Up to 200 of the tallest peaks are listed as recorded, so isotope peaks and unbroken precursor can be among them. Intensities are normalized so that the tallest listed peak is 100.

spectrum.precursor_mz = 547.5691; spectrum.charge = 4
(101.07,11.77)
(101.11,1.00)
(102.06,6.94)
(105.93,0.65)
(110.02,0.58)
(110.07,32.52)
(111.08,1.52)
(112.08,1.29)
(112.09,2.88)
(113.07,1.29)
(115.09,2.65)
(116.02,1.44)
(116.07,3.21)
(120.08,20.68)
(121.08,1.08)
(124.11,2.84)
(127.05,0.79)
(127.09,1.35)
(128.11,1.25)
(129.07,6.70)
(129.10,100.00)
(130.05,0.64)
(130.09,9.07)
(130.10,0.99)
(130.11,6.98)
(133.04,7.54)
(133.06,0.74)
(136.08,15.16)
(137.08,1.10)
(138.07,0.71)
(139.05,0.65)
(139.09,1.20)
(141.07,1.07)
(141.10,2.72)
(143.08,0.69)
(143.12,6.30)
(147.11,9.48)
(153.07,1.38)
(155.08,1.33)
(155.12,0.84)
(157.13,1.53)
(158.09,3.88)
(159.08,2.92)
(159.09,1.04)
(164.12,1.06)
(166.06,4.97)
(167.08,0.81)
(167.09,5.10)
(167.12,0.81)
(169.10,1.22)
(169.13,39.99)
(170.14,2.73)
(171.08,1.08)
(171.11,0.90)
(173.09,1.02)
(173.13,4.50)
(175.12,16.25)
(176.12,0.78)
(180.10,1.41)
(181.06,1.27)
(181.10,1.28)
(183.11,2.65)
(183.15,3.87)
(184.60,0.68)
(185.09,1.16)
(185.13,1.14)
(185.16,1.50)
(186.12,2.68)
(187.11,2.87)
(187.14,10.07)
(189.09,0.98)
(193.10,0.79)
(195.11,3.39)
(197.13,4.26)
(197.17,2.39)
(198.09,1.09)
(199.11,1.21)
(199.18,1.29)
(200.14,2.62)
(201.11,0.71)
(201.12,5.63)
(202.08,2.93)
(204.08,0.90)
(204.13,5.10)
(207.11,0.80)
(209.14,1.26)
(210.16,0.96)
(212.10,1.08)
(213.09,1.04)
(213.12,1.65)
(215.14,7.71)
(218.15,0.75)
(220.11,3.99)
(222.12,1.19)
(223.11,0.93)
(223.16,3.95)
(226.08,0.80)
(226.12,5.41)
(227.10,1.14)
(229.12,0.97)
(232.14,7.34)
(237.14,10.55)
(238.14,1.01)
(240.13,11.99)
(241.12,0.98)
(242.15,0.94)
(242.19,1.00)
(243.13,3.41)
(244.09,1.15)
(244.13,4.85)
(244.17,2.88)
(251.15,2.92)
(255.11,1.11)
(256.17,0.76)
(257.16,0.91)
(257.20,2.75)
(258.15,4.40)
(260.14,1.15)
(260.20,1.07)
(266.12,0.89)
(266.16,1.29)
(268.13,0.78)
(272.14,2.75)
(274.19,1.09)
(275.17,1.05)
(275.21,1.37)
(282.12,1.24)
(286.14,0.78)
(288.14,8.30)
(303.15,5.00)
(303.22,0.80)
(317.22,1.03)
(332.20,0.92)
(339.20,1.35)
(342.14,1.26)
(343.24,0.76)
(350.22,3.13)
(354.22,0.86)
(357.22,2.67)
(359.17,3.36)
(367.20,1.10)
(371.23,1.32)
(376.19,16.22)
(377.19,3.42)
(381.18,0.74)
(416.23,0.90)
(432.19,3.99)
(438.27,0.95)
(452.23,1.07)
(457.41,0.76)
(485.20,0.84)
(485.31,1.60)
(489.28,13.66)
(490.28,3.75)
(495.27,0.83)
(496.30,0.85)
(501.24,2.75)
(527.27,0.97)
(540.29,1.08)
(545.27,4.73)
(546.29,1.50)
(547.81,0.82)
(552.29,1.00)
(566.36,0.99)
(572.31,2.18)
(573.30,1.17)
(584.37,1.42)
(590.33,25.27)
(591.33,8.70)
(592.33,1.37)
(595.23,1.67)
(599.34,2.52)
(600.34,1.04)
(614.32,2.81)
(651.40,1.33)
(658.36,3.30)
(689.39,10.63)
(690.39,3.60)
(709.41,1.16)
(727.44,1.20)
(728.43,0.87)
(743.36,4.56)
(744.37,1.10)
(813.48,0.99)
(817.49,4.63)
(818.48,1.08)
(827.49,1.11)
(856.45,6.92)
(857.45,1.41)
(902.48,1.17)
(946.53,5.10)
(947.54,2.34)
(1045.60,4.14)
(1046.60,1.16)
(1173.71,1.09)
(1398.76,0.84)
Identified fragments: 101.11 -> immonium K, 102.06 -> immonium E, 112.09 -> immonium R-17, 129.10 -> a(1), 158.09 -> y(1)-17, 175.12 -> y(1), 260.14 -> a(2), 272.14 -> y(2)-17, 288.14 -> b(2), 357.22 -> int. LDK, 359.17 -> y(3)-17, 371.23 -> int. KEI, 376.19 -> y(3), 377.19 -> y(3) M+1, 416.23 -> b(3), 485.31 -> int. LDKK, 489.28 -> y(4), 490.28 -> y(4) M+1, 527.27 -> b(4)-18, 545.27 -> b(4), 572.31 -> y(5)-18, 573.30 -> y(5)-17, 590.33 -> y(5), 591.33 -> y(5) M+1, 592.33 -> y(5) M+2, 651.40 -> y(11)^2, 658.36 -> b(5), 689.39 -> y(6), 690.39 -> y(6) M+1, 813.48 -> y(14)-17^2, 817.49 -> y(7), 946.53 -> y(8), 947.54 -> y(8) M+1, 1045.60 -> y(9), 1046.60 -> y(9) M+1
Sequence: [Carbamyl]-LMKEILDKKVEKVTISNR, probability 0.99
Modified residues: carbamylation on the N-terminus
Molecular formula: C95H171N27O29S
Theoretical neutral mass: 2186.2457 Da
Precursor error: +0.7 ppm
Intensity explained: 37%
Observed mass: 2186.247 Da

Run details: The material is from Homo sapiens. Recorded for this sample: strain: HUVEC (primary human umbilical vein endothelial cells); material: endothelial cells; extract: cytoplasmic protein fraction; treatment: untreated control; method: Q Exactive, data-dependent acquisition, label-free. Proteins were cut into peptides with trypsin. How were the ions fragmented? By HCD.